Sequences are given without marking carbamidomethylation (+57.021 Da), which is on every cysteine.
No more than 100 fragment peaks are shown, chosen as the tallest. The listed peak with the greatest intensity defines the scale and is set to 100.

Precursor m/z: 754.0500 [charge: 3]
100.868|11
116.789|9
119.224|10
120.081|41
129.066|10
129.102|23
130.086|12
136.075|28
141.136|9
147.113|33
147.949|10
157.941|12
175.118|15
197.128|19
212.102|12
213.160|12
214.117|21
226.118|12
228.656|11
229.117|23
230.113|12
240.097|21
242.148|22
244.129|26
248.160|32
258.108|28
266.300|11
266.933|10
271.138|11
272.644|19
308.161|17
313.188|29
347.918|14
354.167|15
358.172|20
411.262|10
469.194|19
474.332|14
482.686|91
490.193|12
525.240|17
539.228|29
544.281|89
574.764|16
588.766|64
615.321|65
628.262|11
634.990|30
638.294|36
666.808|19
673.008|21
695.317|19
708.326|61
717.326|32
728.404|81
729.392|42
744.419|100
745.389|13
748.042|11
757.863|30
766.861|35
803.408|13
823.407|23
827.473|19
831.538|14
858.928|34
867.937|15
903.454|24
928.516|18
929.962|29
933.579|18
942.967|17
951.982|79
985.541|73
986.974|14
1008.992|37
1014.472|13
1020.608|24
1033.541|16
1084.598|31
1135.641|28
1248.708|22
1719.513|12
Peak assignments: {"175.118": "y1+ +R", "544.281": "y5+", "272.644": "y5++", "615.321": "y6+ +A", "308.161": "y6++", "728.404": "y7+ +L", "827.473": "y8+ +V", "928.516": "y9+ +T", "985.541": "y10+ +G", "1084.598": "y11+ +V", "803.408": "y16++", "867.937": "y17++ +E", "903.454": "y18++ +A", "951.982": "y19++ +P", "1008.992": "y20++ +N", "673.008": "y20+++", "244.129": "b3+ +SGV", "358.172": "b4+ +N", "858.928": "y17-H2O++", "942.967": "y19-H2O++", "226.118": "b3-H2O+", "748.042": "p-H2O+++", "271.138": "internal GVN"}
Best hit: SGVNPAEVGDIVVGTVLAPGSQR + a potassium ion in place of a proton (+37.956 Da) (site open)
Conf.: 90%
Protein match: acetyl-CoA C-acyltransferase (AXG93_4085s1170, A0A176WKD8)
Measured neutral mass: 2259.128 Da

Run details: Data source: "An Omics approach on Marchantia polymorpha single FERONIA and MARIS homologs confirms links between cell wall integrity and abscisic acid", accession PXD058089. Organism(s): Marchantia polymorpha. The sample: run type: fraction series; material: thallus with rhizoids; pooled conditions: Tak-1, Tak-2, Mpfer-1, Mpmri-1; extract: strong cation exchange fractionation; fraction: SCX fraction 5. Proteolysis was carried out with trypsin. Instrument: Q Exactive Plus (fragmentation by HCD).